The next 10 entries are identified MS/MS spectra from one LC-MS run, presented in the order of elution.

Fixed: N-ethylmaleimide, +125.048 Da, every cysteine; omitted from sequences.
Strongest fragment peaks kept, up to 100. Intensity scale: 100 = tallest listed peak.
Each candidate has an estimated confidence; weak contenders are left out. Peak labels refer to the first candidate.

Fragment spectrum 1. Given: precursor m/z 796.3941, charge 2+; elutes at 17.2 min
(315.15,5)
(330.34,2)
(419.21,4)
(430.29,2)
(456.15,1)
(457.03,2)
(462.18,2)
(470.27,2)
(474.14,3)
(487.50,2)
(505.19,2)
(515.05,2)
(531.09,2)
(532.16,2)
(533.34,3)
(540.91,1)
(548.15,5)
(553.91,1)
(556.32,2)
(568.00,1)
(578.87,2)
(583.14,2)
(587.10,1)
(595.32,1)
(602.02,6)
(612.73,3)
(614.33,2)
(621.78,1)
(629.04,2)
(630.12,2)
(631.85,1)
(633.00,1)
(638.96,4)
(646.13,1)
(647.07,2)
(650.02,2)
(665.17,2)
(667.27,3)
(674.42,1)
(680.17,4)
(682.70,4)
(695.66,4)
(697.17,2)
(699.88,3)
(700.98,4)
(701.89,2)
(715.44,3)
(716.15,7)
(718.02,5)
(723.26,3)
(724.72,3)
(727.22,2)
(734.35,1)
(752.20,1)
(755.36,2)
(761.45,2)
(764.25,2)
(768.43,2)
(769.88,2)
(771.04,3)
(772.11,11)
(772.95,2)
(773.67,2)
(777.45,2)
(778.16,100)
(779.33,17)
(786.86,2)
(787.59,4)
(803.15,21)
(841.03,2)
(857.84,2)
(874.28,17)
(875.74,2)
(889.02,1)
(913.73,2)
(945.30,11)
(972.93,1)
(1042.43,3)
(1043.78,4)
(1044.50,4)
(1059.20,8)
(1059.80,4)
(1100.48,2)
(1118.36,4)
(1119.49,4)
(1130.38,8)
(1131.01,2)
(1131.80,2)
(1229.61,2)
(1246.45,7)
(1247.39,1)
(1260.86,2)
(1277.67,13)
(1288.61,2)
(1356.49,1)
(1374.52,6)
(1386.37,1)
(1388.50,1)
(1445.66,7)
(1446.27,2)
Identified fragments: 474.14 -> y4; 602.02 -> y5 +Q; 716.15 -> y6 +N; 803.15 -> y7 +S; 874.28 -> y8 +A; 945.30 -> y9 +A; 1059.20 -> y10 +N; 1130.38 -> y11 +A; 1277.67 -> y12 +F; 695.66 -> y13++ +I; 315.15 -> b3 +NSI; 462.18 -> b4 +F; 718.02 -> b7 +ANA; 1118.36 -> b11; 1246.45 -> b12 +Q; 1374.52 -> b13 +Q; 1445.66 -> b14 +A; 457.03 -> y4-NH3; 1042.43 -> y10-NH3; 515.05 -> b5-H2O; 630.12 -> b6-NH3; 772.11 -> b8-NH3; 1100.48 -> b11-H2O; 772.95 -> b8-NH3 isotope; 1119.49 -> b11 isotope; 1247.39 -> b12 isotope
Peptide matches:
* NSIFANAASNQQQAK, 0.99

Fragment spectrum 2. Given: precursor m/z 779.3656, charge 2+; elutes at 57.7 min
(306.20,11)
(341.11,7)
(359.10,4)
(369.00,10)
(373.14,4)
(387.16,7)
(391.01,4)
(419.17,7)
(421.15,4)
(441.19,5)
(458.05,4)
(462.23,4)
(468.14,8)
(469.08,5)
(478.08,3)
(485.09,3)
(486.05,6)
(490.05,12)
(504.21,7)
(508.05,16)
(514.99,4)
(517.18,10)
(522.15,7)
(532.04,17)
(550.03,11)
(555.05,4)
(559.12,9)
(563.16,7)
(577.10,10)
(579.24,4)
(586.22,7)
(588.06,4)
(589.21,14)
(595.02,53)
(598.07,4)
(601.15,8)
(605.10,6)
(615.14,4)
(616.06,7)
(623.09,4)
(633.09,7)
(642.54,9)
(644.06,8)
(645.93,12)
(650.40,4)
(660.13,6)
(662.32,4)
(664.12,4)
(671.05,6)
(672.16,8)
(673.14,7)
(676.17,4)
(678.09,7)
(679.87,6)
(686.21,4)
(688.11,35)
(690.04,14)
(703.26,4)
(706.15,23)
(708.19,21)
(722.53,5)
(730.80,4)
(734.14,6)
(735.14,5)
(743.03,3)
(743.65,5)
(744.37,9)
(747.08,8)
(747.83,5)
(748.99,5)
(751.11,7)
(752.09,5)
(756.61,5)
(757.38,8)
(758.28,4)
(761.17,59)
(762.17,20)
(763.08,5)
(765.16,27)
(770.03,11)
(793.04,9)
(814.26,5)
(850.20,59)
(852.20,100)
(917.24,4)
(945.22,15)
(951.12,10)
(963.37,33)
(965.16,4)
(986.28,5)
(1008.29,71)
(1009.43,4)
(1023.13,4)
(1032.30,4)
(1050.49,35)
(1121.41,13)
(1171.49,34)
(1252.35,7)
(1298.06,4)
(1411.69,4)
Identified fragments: 421.15 -> y3 +DMR; 508.05 -> y4 +S; 595.02 -> y5 +S; 708.19 -> y6 +I; 765.16 -> y7 +G; 852.20 -> y8 +S; 1008.29 -> y10 +GV; 1171.49 -> y11 +Y; 642.54 -> y12++ +L; 387.16 -> b4; 550.03 -> b5 +Y; 706.15 -> b7 +GV; 850.20 -> b9 +SG; 963.37 -> b10 +I; 1050.49 -> b11 +S; 1252.35 -> b13 +SD; 490.05 -> y4-H2O; 747.08 -> y7-H2O; 369.00 -> b4-H2O; 532.04 -> b5-H2O; 589.21 -> b6-H2O; 688.11 -> b7-H2O; 945.22 -> b10-H2O; 1032.30 -> b11-H2O; 359.10 -> a4; 522.15 -> a5; 577.10 -> y5-H2O or y11-H2O++; 770.03 -> p-H2O++; 1009.43 -> y10 isotope
Peptide matches:
* ESGLYGVSGISSDMR, 0.99

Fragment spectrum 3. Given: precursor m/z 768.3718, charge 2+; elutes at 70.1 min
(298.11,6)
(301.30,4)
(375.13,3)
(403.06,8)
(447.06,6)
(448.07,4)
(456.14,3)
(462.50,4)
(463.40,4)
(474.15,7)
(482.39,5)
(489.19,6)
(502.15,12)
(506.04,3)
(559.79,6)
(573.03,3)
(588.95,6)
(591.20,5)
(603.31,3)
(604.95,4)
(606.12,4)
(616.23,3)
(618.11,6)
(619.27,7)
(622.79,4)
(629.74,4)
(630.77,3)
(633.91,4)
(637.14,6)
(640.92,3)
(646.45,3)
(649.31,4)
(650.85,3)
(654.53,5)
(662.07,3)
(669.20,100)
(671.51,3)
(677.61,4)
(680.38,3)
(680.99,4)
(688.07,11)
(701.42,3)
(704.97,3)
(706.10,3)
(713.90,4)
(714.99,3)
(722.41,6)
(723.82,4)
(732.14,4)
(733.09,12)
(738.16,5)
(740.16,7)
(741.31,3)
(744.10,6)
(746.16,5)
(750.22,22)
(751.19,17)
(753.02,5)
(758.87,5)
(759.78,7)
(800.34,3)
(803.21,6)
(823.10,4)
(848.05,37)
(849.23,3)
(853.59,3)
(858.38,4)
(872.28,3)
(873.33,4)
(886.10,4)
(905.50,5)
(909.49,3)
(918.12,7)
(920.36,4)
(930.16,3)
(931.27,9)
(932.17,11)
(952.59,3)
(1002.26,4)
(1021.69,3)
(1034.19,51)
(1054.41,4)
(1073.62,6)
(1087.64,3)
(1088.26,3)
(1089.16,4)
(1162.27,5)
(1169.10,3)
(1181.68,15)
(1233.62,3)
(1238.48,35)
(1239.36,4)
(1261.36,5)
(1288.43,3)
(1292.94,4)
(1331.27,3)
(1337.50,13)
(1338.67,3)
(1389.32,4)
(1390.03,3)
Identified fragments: 489.19 -> y4; 618.11 -> y5 +E; 733.09 -> y6 +D; 848.05 -> y7 +D; 1034.19 -> y8 +W; 1181.68 -> y9 +F; 1238.48 -> y10 +G; 1337.50 -> y11 +V; 669.20 -> y11++; 298.11 -> b3 +VVV; 502.15 -> b5 +GF; 688.07 -> b6 +W; 803.21 -> b7 +D; 1162.27 -> b10 +DED; 1261.36 -> b11 +V; 1389.32 -> b12 +Q; 474.15 -> a5; 849.23 -> y7 isotope; 1239.36 -> y10 isotope; 1338.67 -> y11 isotope
Peptide matches:
* VVVGFWDDEDVQK, 0.99

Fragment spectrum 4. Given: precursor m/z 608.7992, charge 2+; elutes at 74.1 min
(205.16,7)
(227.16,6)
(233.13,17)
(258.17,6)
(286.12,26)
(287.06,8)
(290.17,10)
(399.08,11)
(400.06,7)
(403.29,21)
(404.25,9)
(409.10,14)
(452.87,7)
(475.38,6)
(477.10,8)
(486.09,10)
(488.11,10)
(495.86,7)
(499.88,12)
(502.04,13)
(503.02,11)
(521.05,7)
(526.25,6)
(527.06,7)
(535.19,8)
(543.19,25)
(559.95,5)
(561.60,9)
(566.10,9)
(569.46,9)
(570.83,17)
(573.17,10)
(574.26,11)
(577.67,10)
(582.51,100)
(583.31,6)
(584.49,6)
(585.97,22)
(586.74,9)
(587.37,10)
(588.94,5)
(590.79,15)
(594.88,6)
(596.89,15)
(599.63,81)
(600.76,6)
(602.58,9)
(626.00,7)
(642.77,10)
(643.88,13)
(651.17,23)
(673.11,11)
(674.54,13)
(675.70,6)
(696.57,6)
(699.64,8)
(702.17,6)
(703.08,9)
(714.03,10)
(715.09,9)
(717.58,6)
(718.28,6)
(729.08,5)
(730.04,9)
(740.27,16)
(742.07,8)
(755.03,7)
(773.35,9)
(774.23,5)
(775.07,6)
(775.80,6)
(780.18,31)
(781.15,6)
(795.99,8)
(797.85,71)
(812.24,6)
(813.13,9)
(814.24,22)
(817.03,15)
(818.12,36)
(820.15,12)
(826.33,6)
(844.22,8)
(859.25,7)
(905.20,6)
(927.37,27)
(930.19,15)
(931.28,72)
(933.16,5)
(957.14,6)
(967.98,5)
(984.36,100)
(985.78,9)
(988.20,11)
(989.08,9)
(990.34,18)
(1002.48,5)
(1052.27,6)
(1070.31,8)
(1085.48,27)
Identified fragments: 488.11 -> y4; 651.17 -> y5 +Y; 780.18 -> y6 +E; 927.37 -> y7 +F; 984.36 -> y8 +G; 1085.48 -> y9 +T; 543.19 -> y9++; 233.13 -> b2 +MT; 290.17 -> b3 +G; 566.10 -> b5 +FE; 729.08 -> b6 +Y; 844.22 -> b7 +D; 1070.31 -> b9 +IL; 826.33 -> b7-H2O; 1052.27 -> b9-H2O; 409.10 -> a4; 599.63 -> p-H2O++; 781.15 -> y6 isotope
Peptide matches:
* MTGFEYDILK, 0.99

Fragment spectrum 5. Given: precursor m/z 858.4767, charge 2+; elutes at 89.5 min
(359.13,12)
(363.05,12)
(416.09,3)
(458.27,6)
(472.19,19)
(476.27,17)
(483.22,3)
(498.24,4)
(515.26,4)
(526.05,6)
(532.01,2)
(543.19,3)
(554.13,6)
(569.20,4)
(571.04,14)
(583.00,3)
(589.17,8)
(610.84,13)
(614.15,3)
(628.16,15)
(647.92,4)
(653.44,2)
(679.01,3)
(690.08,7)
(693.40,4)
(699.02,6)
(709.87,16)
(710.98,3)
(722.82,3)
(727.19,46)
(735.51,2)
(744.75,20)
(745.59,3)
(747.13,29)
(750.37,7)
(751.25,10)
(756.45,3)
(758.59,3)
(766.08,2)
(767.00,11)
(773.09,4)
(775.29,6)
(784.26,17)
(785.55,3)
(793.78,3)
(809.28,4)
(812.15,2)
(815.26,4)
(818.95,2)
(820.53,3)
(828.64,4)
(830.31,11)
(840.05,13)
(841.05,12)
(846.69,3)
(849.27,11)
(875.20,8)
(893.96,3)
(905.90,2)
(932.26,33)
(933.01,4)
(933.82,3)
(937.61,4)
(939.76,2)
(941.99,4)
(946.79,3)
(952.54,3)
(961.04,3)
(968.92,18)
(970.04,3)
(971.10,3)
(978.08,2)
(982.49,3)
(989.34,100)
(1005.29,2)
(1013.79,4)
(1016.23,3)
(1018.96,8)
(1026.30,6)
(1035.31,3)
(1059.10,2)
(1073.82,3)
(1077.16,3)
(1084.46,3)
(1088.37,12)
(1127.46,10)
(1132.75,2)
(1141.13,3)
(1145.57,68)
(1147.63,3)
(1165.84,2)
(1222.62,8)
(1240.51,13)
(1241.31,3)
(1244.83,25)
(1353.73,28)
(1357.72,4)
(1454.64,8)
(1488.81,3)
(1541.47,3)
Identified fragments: 363.05 -> y3 +TSR; 476.27 -> y4 +L; 589.17 -> y5 +L; 747.13 -> y7 +GT; 875.20 -> y8 +Q; 932.26 -> y9 +G; 989.34 -> y10 +G; 1088.37 -> y11 +V; 1145.57 -> y12 +G; 1357.72 -> y14 +IV; 744.75 -> y15++ +M; 359.13 -> b3 +NIM; 472.19 -> b4 +I; 571.04 -> b5 +V; 628.16 -> b6 +G; 727.19 -> b7 +V; 784.26 -> b8 +G; 1026.30 -> b11 +GQG; 1127.46 -> b12 +T; 1240.51 -> b13 +L; 1353.73 -> b14 +L; 1454.64 -> b15 +T; 554.13 -> b5-NH3; 1222.62 -> b13-H2O; 543.19 -> a5; 849.27 -> p-H2O++
Peptide matches:
* NIMIVGVGGQGTLLTSR, 0.99

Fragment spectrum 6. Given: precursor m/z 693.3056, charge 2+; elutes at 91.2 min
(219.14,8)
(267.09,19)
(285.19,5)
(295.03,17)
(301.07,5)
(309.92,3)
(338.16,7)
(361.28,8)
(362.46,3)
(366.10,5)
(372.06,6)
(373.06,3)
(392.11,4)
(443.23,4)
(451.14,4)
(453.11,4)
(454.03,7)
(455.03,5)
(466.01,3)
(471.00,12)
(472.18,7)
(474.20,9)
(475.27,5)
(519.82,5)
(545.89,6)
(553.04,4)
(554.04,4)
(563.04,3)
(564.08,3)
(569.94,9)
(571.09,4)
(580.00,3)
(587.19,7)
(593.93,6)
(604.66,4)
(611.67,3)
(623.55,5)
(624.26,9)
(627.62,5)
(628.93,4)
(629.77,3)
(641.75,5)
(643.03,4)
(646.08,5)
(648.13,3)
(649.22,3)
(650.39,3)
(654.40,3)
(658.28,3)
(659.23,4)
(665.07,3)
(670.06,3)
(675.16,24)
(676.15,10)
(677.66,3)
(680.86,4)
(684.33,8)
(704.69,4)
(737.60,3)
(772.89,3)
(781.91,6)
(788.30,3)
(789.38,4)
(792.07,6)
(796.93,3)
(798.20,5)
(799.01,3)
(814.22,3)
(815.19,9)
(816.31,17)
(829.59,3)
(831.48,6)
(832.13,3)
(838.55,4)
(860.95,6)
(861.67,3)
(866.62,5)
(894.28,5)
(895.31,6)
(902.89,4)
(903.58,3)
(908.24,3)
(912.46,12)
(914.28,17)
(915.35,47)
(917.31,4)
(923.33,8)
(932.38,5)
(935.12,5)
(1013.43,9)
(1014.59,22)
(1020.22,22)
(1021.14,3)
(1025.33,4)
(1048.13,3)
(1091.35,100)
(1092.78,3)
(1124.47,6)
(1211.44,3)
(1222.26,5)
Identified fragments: 451.14 -> y3 +LYR; 1020.22 -> y6 +CCL; 1091.35 -> y7 +A; 295.03 -> b2 +YM; 366.10 -> b3 +A; 935.12 -> b6 +CCL; 1211.44 -> b8 +LY; 917.31 -> b6-H2O; 267.09 -> a2; 684.33 -> p-H2O++; 1021.14 -> y6 isotope
Peptide matches:
* YMACCLLYR, 0.99

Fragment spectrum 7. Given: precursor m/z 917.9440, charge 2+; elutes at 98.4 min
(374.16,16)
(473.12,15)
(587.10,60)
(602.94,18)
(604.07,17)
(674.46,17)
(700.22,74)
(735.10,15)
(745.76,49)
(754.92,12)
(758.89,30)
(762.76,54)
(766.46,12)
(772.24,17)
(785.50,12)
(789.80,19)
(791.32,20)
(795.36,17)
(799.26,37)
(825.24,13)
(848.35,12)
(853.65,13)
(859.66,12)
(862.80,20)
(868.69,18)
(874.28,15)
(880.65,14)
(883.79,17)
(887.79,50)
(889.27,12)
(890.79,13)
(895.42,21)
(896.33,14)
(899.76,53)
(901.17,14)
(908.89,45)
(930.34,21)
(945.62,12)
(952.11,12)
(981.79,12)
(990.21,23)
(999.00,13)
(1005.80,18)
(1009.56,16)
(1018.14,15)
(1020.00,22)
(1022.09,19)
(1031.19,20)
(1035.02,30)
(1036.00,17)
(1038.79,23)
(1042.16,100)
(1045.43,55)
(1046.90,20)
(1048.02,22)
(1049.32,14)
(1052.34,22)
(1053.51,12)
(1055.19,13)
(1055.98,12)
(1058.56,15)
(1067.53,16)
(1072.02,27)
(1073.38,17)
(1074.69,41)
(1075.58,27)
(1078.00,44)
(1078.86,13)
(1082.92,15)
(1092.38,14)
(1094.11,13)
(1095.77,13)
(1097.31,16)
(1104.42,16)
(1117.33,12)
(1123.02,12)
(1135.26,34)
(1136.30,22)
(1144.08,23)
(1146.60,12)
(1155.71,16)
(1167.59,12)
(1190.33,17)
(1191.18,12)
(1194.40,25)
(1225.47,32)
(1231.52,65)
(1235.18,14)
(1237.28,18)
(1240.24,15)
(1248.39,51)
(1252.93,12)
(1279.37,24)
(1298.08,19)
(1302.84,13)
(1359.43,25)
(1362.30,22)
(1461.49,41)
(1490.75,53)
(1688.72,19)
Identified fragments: 374.16 -> y3 +NLK; 473.12 -> y4 +V; 587.10 -> y5 +N; 700.22 -> y6 +I; 799.26 -> y7 +V; 930.34 -> y8 +M; 1045.43 -> y9 +D; 1231.52 -> y10 +W; 1359.43 -> y11 +Q; 604.07 -> b5; 1135.26 -> b9; 1248.39 -> b10 +I; 1461.49 -> b12 +NV; 1688.72 -> b14 +NL; 1018.14 -> b8-H2O; 1117.33 -> b9-H2O; 908.89 -> p-H2O++; 1136.30 -> b9 isotope
Peptide matches:
* MSEQQWDMVINVNLK, 0.99

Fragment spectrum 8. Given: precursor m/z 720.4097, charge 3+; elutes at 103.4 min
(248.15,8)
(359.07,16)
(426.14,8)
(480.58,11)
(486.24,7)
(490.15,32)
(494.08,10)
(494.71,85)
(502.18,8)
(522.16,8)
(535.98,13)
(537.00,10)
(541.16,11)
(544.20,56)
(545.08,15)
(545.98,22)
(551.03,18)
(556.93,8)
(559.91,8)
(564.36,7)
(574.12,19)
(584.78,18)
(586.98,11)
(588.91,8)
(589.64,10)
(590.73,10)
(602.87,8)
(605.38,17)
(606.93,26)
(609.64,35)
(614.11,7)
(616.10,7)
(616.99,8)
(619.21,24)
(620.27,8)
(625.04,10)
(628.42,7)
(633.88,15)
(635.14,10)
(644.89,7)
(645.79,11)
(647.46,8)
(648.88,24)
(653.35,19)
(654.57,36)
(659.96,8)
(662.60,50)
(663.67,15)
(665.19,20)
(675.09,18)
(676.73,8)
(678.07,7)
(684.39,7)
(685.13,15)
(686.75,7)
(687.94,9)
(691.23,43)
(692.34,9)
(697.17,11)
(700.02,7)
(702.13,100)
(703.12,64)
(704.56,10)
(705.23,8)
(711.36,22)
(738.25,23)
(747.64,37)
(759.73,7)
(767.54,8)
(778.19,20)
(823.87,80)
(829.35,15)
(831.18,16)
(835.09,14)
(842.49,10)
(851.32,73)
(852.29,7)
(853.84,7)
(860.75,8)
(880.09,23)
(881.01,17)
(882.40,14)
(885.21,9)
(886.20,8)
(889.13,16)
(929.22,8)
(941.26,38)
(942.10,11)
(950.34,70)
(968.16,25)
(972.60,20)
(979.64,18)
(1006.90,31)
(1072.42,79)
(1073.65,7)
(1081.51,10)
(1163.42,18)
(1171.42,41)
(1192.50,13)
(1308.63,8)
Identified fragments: 502.18 -> y4; 665.19 -> y5 +Y; 778.19 -> y6 +L; 941.26 -> y7 +Y; 1072.42 -> y8 +M; 1171.42 -> y9 +V; 1308.63 -> y10 +H; 654.57 -> y10++; 711.36 -> y11++ +L; 738.25 -> b6; 851.32 -> b7 +L; 426.14 -> b7++; 494.71 -> b8++ +H; 544.20 -> b9++ +V; 609.64 -> b10++ +M; 691.23 -> b11++ +Y; 747.64 -> b12++ +L; 829.35 -> b13++ +Y; 950.34 -> b15++ +NQ; 1006.90 -> b16++ +I; 852.29 -> b7 isotope; 942.10 -> y7 isotope
Peptide matches:
* RQLLNILHVMYLYNQIK, 0.99

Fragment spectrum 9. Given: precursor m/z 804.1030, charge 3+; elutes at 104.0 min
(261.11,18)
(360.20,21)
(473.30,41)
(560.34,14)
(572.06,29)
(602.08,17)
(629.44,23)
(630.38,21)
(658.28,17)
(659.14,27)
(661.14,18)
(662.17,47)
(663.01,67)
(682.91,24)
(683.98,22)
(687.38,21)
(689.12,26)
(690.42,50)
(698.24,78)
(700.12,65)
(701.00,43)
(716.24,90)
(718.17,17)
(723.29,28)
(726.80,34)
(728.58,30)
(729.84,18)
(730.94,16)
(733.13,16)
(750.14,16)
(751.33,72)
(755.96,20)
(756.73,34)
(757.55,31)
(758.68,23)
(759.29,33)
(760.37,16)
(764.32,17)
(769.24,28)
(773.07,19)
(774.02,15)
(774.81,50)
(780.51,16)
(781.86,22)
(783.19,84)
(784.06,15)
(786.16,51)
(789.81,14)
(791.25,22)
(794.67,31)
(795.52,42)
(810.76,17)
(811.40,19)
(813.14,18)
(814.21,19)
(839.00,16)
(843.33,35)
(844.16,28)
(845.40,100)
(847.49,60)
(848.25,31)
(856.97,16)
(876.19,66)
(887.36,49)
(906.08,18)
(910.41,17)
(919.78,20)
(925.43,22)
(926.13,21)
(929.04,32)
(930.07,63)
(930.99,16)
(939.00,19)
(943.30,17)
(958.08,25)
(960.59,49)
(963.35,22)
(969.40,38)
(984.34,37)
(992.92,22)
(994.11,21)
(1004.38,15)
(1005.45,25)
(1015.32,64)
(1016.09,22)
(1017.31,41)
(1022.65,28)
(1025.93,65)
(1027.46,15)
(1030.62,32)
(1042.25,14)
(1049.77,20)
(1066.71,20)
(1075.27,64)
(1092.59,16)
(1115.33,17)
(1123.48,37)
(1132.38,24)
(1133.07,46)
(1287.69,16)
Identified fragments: 261.11 -> y2 +NK; 360.20 -> y3 +V; 473.30 -> y4 +I; 716.24 -> y7 +GSV; 845.40 -> y8 +E; 1015.32 -> y10 +GL; 1287.69 -> y13 +SNA; 1005.45 -> y19++; 1123.48 -> b10; 663.01 -> b12++ +SN; 698.24 -> b13++ +A; 726.80 -> b14++ +G; 783.19 -> b15++ +L; 876.19 -> b17++ +EG; 919.78 -> b18++ +S; 969.40 -> b19++ +V; 1025.93 -> b20++ +I; 1133.07 -> b22++ +VN; 1066.71 -> b21-H2O++
Peptide matches:
* ALESPLYHIVSNAGLEGSVIVNK, 0.99

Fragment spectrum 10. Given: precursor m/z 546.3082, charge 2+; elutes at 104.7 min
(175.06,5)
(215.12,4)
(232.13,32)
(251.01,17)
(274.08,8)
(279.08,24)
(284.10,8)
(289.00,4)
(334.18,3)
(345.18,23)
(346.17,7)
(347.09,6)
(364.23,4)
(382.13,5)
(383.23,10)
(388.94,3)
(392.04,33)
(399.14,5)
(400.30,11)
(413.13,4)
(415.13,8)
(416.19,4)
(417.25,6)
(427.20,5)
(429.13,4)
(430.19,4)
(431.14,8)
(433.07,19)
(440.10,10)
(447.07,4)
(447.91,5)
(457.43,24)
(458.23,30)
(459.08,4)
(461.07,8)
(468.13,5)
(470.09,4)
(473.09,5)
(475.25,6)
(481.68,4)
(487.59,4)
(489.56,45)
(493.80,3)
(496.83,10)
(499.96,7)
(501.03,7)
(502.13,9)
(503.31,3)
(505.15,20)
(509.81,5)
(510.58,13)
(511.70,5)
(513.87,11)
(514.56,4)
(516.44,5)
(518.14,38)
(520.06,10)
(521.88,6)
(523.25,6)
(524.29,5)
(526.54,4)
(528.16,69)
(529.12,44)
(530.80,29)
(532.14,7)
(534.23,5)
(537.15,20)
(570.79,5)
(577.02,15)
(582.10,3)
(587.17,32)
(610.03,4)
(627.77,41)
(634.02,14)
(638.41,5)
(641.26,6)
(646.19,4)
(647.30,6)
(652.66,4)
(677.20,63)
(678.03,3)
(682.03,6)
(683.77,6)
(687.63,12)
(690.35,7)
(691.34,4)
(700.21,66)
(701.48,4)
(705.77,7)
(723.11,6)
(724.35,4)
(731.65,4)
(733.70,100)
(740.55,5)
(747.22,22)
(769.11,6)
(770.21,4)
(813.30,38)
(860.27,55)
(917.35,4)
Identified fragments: 175.06 -> y1 +R; 232.13 -> y2 +G; 345.18 -> y3 +L; 458.23 -> y4 +L; 587.17 -> y5 +E; 700.21 -> y6 +L; 813.30 -> y7 +I; 279.08 -> b2 +DY; 392.04 -> b3 +I; 505.15 -> b4 +L; 634.02 -> b5 +E; 747.22 -> b6 +L; 860.27 -> b7 +L; 917.35 -> b8 +G; 251.01 -> a2; 537.15 -> p-H2O++; 459.08 -> y4 isotope
Peptide matches:
* DYILELLGR, 0.99

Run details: The protease used was trypsin. Mass spectrometer Orbitrap Fusion Lumos, fragmentation CID. Fragment masses are of low resolution, good to about 0.5 m/z.